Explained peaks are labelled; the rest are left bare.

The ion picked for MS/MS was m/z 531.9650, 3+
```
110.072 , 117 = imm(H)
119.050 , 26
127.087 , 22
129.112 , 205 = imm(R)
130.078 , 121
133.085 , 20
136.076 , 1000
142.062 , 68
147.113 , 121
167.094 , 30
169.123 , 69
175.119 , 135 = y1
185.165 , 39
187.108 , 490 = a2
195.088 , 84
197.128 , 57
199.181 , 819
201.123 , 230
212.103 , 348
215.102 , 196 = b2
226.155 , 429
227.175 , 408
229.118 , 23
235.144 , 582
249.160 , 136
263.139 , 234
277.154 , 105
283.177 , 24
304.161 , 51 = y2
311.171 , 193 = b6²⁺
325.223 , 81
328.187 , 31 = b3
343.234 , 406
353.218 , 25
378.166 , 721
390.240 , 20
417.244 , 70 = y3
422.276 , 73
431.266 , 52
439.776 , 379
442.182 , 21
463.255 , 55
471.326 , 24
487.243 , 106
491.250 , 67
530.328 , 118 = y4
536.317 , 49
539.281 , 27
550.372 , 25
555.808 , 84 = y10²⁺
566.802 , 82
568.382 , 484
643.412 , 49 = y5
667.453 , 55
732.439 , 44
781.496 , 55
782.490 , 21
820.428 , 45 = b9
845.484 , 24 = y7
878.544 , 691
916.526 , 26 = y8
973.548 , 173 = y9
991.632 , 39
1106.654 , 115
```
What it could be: {"DVLVGHGAAMLLIER": "high"}
Molecular formula: C70H120N20O20S; Monoisotopic mass: 1592.8708 Da; Precursor error: +1.5 ppm; Intensity explained: 19%; Protein match: DNA-directed RNA polymerase subunit beta (PF1564, Q8U0M3); Protein positions: 1032-1046; Neutral mass: 1592.873 Da

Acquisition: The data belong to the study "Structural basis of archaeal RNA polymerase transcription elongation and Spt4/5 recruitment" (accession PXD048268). The origin of the sample is Pyrococcus furiosus. The sample: material: His-tag affinity eluate from cell lysate; genotype: His-tagged rpoD (RNA polymerase subunit D); treatment: pulldown bait: His-tagged RNA polymerase; time: 12 hours growth; medium: half-strength SME with yeast extract, peptone, pyruvate; setting: 95 °C, anaerobic. The digest was prepared with trypsin. Instrument used: Q Exactive HF.